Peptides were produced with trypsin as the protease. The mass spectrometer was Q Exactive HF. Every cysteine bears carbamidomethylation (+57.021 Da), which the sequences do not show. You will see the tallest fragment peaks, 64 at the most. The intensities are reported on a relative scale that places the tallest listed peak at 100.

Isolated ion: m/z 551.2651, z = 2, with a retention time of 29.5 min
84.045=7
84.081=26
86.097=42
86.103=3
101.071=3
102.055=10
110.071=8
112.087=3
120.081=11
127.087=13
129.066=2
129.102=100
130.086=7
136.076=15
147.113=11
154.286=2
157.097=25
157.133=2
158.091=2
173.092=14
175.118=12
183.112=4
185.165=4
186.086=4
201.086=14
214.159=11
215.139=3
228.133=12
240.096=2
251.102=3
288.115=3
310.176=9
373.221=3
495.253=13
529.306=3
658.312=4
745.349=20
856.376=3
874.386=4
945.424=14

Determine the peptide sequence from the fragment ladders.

For precursor m/z 551.2651 and charge 2+: neutral mass 1100.516 Da.

Start at 19.018 (water plus a proton) and follow the y series from the C-terminus:
y1 147.113: +128.095 = K
y2 310.176: +163.063 = Y
y4 495.253: +185.077 = a gap that could be A + N, or G + Q
y5 658.312: +163.059 = Y
y6 745.349: +87.037 = S
y7 874.386: +129.037 = E
y8 945.424: +71.038 = A
Step from the last y ion to MH+: 156.10 = a gap that could be R, or G + V

The b ions, taken from the N-terminus, build up from a proton (1.007):
b(n) 157.097: +156.090 = a gap that could be R, or G + V
b(n) 228.133: +71.036 = A

Combined: [gap 156.090]AESY[gap 185.077]YK. These steps give only the mass of each gap.

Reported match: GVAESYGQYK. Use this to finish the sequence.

156.090 Da is GV, whose residues add up to 156.090.
185.077 Da is GQ, whose residues add up to 185.080.
The whole peptide comes to 1100.514 Da, against 1100.516 measured.

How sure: 99%
Peak labels: 84.05 -> E-H2O immonium | 84.08 -> K-NH3 immonium | 101.07 -> Q immonium | 102.06 -> E immonium | 129.10 -> a2 | 130.09 -> y1-NH3 | 136.08 -> Y immonium | 147.11 -> y1 | 157.10 -> b2 | 158.09 -> internal GQ-CO | 173.09 -> internal AE-CO | 186.09 -> internal GQ | 201.09 -> internal AE | 228.13 -> b3 | 251.10 -> internal SY | 288.12 -> internal AES | 310.18 -> y2 | 495.25 -> y4 | 658.31 -> y5 | 745.35 -> y6 | 856.38 -> y7-H2O | 874.39 -> y7 | 945.42 -> y8